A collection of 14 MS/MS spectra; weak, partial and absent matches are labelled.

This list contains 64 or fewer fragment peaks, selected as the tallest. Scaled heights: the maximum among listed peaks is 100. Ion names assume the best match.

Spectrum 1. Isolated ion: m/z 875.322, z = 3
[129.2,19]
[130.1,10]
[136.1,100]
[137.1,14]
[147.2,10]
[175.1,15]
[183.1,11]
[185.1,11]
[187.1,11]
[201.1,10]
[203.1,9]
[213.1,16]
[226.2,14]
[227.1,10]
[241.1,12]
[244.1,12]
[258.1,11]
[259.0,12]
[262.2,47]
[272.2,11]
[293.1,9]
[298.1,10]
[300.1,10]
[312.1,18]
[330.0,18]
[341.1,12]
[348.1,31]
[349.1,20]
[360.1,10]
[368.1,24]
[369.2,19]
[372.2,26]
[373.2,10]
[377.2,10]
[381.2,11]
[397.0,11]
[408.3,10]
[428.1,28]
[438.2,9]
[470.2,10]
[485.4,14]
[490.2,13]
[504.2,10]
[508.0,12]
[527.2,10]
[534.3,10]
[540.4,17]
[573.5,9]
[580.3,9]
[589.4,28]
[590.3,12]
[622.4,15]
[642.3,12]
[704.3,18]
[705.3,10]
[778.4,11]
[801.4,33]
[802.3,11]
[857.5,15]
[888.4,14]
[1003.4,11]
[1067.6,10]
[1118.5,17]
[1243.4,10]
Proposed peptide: none found

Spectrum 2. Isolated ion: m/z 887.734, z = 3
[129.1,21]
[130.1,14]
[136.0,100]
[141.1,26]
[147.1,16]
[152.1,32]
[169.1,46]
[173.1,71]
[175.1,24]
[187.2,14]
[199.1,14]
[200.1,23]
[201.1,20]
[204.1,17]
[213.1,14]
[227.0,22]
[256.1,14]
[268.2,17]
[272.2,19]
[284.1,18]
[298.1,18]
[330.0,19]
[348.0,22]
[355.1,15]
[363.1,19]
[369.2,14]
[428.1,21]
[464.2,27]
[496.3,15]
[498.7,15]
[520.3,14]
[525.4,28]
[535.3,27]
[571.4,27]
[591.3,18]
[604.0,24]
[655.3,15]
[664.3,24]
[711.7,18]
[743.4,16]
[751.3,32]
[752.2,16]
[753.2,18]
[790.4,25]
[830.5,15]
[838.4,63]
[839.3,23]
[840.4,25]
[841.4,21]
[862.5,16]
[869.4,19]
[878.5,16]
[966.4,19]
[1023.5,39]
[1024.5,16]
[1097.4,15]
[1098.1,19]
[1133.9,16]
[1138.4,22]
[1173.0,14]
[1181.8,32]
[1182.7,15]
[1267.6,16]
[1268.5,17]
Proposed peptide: unidentified

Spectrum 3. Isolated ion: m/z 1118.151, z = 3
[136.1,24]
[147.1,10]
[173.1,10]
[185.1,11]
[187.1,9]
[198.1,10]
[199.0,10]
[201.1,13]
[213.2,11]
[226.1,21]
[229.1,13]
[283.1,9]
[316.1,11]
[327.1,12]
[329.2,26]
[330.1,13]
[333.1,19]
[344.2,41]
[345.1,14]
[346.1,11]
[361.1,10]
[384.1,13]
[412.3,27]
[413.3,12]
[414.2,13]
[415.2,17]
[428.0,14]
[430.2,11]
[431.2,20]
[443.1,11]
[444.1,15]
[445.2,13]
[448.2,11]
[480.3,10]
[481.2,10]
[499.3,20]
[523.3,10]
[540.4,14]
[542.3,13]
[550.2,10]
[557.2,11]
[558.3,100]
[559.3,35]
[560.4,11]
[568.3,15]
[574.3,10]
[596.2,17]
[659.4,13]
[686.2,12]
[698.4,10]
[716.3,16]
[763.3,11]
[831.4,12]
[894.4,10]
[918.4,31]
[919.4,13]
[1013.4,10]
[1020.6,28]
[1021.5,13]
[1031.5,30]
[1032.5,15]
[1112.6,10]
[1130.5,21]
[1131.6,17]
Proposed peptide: unassigned

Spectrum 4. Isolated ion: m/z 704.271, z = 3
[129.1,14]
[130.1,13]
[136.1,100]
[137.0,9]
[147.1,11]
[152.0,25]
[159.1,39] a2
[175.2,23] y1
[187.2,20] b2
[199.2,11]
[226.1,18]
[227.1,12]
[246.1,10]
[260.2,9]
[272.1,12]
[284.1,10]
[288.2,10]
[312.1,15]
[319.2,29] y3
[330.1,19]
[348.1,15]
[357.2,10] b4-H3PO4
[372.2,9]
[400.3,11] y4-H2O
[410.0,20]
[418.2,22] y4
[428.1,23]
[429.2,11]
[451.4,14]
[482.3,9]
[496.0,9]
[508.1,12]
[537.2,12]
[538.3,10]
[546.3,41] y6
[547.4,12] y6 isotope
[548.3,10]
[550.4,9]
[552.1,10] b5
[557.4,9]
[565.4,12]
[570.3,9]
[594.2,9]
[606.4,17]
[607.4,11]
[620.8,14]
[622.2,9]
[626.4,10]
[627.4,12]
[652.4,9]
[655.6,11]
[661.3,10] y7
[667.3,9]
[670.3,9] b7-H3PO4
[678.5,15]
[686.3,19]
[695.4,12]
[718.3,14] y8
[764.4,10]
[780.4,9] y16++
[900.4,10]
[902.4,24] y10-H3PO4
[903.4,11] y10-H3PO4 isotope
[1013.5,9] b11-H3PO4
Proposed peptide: SVST[Phospho]PSEAGSQDS[Phospho]GDGAVGSR
Match confidence: 0.40
Alternatives: SVS[Phospho]TPSEAGSQDS[Phospho]GDGAVGSR 0.25; SVST[Phospho]PSEAGS[Phospho]QDSGDGAVGSR 0.05; SVSTPSEAGS[Phospho]QDS[Phospho]GDGAVGSR 0.05; something else 0.25

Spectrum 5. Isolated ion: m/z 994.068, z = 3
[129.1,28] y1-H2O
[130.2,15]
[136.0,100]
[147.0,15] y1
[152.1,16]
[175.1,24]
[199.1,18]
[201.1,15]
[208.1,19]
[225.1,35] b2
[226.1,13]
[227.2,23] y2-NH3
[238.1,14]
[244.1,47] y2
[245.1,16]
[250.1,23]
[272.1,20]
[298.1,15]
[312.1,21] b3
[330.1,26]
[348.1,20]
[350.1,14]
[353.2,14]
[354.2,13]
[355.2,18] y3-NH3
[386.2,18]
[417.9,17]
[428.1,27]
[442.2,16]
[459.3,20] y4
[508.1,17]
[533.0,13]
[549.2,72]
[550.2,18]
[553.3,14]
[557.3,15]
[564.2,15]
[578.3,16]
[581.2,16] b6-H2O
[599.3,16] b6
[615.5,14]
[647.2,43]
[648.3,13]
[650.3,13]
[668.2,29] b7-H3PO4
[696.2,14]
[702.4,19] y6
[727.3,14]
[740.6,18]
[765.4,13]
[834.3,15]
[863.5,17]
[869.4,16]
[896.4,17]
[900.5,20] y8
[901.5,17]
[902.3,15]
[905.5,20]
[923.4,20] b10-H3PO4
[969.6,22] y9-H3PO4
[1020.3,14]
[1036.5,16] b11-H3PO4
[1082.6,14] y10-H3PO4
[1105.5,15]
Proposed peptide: SHSESAS[Phospho]PSALS[Phospho]SSPNNLS[Phospho]PTGWSQPK
Match confidence: 0.90
Backbone bonds with an ion: 8 of 26; Protein match: RAF proto-oncogene serine/threonine-protein kinase (Raf1, Q99N57); Position in protein: 283-309; Taxon: Mus musculus

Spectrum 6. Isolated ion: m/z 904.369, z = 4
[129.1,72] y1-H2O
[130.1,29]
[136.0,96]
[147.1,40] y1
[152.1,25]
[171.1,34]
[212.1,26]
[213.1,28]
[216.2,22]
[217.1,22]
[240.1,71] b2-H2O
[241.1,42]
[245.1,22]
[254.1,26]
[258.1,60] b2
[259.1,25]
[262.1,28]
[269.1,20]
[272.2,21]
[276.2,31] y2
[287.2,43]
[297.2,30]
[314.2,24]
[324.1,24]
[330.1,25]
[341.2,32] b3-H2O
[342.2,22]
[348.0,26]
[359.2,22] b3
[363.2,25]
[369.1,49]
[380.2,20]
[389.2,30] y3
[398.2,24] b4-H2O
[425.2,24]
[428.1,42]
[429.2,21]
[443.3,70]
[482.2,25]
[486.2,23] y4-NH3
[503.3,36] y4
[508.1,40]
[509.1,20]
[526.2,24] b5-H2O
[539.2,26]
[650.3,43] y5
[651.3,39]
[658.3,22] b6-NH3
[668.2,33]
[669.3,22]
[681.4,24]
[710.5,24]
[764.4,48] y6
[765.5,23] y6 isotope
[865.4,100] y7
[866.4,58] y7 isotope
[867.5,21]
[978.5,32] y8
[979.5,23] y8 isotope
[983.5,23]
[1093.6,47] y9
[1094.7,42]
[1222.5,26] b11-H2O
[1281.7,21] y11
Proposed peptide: EQTGQMADHLEGLS[Phospho]S[Phospho]DDEETSTDITNFNLEK
Match confidence: 0.20
Alternatives: EQTGQMADHLEGLS[Phospho]SDDEET[Phospho]STDITNFNLEK 0.10; EQTGQMADHLEGLSS[Phospho]DDEET[Phospho]STDITNFNLEK 0.10; EQTGQMADHLEGLS[Phospho]SDDEETS[Phospho]TDITNFNLEK 0.10; something else 0.50

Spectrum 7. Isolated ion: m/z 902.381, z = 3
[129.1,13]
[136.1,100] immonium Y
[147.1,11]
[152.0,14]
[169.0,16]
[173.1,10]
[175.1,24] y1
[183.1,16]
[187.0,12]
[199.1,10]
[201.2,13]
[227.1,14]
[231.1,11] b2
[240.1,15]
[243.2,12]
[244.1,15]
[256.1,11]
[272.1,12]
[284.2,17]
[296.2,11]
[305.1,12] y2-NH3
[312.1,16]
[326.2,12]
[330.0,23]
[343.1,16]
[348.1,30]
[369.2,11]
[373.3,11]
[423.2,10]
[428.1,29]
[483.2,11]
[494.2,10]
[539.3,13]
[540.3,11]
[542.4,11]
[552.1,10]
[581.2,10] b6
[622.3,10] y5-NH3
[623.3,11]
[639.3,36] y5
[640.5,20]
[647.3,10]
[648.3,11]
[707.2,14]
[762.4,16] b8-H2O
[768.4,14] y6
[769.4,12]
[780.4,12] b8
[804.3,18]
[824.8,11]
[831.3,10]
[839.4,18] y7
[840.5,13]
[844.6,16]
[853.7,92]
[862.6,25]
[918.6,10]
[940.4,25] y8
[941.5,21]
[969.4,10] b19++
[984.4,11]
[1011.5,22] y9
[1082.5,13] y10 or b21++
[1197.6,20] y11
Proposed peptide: ETAAAHQAS[Phospho]SS[Phospho]PPIDAATAEPYGFR
Match confidence: 0.55
Alternatives: ETAAAHQASS[Phospho]S[Phospho]PPIDAATAEPYGFR 0.30; ETAAAHQAS[Phospho]S[Phospho]SPPIDAATAEPYGFR 0.15
Protein match: Microtubule-associated protein 1B (Map1b, P14873); Position in protein: 1805-1829; Taxon: Mus musculus

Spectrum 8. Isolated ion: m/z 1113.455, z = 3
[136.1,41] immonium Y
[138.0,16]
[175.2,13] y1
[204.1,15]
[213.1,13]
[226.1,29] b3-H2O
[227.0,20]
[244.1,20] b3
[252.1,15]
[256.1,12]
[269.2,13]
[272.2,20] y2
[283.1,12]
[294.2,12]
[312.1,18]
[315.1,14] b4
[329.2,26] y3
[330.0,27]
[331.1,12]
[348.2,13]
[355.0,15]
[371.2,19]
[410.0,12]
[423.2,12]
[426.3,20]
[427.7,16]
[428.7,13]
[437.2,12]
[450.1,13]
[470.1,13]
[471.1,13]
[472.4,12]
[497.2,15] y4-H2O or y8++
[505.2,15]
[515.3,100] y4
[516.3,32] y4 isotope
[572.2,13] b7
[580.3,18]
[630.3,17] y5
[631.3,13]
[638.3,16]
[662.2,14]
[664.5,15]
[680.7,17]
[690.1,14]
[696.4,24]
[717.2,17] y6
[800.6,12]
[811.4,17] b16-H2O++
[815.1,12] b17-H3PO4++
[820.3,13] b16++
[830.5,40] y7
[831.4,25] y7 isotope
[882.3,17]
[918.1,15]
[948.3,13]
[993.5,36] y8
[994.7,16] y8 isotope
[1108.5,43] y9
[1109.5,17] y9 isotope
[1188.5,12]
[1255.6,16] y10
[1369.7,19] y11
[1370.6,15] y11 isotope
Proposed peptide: GSVAGSLS[Phospho]SLES[Phospho]TTSDSDQNFDYLSDWGPR
Match confidence: 0.10
Alternatives: GSVAGSLSS[Phospho]LES[Phospho]TTSDSDQNFDYLSDWGPR 0.05; GSVAGSLS[Phospho]SLESTTSDS[Phospho]DQNFDYLSDWGPR 0.05; GSVAGSLS[Phospho]SLESTTS[Phospho]DSDQNFDYLSDWGPR 0.05; something else 0.75

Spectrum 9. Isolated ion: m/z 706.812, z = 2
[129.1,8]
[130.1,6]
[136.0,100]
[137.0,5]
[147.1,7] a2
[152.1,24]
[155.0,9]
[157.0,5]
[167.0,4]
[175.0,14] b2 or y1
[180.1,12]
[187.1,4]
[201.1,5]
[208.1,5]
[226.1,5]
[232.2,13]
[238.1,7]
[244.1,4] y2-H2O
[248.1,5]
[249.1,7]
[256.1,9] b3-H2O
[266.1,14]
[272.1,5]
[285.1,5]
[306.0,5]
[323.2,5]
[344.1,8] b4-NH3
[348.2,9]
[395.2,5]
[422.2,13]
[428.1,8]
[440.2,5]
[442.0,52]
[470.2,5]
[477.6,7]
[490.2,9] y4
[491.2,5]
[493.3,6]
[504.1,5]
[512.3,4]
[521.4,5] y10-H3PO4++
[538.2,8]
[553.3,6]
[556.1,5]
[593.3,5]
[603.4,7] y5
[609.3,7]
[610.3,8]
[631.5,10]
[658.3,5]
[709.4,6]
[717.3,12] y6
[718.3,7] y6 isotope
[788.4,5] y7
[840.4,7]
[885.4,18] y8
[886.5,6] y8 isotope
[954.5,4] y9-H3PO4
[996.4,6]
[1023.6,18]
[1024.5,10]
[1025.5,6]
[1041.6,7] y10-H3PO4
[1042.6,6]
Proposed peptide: SSVSS[Phospho]PANLNNSR
Match confidence: 0.75
Alternatives: SS[Phospho]VSSPANLNNSR 0.10; S[Phospho]SVSSPANLNNSR 0.05; SSVS[Phospho]SPANLNNSR 0.05
Protein match: Mineralocorticoid receptor (Nr3c2, Q8VII8); Position in protein: 295-307; Taxon: Mus musculus

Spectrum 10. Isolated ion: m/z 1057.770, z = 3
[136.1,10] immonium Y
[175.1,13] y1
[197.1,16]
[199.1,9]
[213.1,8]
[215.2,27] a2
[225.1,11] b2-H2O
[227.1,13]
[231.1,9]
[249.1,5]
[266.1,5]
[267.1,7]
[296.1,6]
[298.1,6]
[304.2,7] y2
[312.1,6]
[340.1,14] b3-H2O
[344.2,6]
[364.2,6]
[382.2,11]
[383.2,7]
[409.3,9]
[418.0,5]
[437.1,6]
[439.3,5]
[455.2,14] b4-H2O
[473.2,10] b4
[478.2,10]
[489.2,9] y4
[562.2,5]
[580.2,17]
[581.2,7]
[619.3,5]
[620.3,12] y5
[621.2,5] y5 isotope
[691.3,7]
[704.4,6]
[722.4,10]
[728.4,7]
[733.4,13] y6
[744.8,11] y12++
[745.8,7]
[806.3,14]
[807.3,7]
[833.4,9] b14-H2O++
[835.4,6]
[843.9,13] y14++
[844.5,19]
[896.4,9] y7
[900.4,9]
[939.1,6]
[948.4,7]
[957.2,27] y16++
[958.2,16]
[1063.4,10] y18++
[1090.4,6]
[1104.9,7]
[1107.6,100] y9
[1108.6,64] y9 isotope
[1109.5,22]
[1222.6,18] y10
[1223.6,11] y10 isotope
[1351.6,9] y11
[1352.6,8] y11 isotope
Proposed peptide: ELDDIS[Phospho]LT[Phospho]PDPEPTHEDPNYLMANER
Match confidence: 0.99
Backbone bonds with an ion: 14 of 25; Protein match: Protein RUFY3 (Rufy3, Q9D394); Position in protein: 44-69; Taxon: Mus musculus

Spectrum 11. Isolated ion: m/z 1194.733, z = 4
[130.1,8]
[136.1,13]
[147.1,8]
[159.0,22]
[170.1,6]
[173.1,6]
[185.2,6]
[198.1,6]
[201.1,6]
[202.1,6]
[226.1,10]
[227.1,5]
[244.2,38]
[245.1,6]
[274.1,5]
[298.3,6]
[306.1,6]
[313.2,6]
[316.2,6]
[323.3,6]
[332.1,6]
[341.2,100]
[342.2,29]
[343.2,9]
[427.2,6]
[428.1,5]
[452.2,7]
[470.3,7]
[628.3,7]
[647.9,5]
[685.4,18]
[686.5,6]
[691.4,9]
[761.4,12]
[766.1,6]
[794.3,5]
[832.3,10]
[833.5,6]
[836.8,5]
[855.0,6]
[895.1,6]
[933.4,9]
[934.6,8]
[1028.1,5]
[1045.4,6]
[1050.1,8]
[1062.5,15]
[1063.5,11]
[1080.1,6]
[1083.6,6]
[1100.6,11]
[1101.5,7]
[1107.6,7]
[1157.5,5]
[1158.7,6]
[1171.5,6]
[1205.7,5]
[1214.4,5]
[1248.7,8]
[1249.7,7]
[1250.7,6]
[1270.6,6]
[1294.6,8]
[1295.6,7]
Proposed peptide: no reliable match

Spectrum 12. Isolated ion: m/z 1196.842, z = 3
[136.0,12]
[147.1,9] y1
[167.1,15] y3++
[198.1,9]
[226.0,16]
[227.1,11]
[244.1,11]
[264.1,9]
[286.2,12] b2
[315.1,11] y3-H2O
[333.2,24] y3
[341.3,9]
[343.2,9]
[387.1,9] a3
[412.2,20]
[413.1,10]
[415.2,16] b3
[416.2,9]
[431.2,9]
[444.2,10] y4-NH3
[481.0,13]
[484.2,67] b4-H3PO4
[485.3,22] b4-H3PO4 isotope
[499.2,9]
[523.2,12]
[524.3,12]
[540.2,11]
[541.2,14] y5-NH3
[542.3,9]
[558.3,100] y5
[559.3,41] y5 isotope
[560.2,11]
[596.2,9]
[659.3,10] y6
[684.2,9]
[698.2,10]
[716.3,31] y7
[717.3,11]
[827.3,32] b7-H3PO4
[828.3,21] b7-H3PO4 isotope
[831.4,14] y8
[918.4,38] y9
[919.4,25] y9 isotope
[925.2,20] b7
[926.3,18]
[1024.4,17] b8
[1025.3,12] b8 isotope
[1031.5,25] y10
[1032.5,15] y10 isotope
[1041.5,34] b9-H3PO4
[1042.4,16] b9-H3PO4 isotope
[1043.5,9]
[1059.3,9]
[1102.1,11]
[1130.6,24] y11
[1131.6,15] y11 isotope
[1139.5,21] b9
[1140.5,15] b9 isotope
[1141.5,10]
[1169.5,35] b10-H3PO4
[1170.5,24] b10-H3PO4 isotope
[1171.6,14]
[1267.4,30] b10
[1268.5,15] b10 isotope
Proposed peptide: REES[Phospho]PMDVDQPS[Phospho]PSAQDTQSIVISDGTPQGEK
Match confidence: 0.75
Alternatives: REES[Phospho]PMDVDQPSPSAQDTQS[Phospho]IVISDGTPQGEK 0.10; REES[Phospho]PMDVDQPSPS[Phospho]AQDTQSIVISDGTPQGEK 0.05; REES[Phospho]PMDVDQPSPSAQDT[Phospho]QSIVISDGTPQGEK 0.05
Protein match: E3 ubiquitin-protein ligase HUWE1 (Huwe1, Q7TMY8); Position in protein: 3807-3838; Taxon: Mus musculus

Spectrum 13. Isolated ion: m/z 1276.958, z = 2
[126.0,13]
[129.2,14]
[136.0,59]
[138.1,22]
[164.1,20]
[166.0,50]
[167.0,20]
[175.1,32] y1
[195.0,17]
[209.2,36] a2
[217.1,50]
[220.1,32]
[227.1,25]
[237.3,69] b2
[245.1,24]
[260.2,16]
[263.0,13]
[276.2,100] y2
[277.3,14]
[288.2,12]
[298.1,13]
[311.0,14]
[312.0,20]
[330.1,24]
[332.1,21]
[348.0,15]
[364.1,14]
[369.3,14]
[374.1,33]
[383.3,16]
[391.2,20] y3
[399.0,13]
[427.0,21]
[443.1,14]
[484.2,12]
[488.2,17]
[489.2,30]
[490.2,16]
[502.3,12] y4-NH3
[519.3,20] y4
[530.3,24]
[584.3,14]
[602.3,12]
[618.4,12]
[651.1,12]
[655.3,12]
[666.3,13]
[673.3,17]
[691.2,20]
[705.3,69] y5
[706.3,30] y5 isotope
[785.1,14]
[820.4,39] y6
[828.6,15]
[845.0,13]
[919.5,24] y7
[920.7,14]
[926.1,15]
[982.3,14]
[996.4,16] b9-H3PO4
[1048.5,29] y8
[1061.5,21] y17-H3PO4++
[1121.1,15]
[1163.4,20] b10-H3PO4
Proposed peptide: VHPFEDSDS[Phospho]S[Phospho]EDEVDWQDTR
Match confidence: 0.50
Alternatives: VHPFEDS[Phospho]DSS[Phospho]EDEVDWQDTR 0.35; VHPFEDS[Phospho]DS[Phospho]SEDEVDWQDTR 0.15
Protein match: Serine/threonine-protein kinase RIO3 (Riok3, Q9DBU3); Position in protein: 119-138; Taxon: Mus musculus

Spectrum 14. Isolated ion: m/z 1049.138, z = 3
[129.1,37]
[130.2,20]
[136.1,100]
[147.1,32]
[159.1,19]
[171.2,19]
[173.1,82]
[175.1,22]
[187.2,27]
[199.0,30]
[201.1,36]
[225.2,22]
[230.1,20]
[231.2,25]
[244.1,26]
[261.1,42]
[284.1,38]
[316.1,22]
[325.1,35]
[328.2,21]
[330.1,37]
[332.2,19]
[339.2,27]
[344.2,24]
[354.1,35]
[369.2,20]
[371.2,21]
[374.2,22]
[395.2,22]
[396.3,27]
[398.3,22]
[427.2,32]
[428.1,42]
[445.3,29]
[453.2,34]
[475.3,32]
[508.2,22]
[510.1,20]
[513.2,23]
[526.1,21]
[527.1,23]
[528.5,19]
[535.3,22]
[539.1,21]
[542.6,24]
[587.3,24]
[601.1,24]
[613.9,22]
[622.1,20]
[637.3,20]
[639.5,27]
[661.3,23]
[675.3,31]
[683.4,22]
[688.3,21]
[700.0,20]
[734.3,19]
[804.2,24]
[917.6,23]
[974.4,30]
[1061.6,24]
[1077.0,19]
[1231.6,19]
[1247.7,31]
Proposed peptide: unidentified

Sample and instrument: The sample analysed here came from Mus musculus. Source instrument: Orbitrap Fusion Lumos. Expect fragment mass errors of up to 0.5 m/z.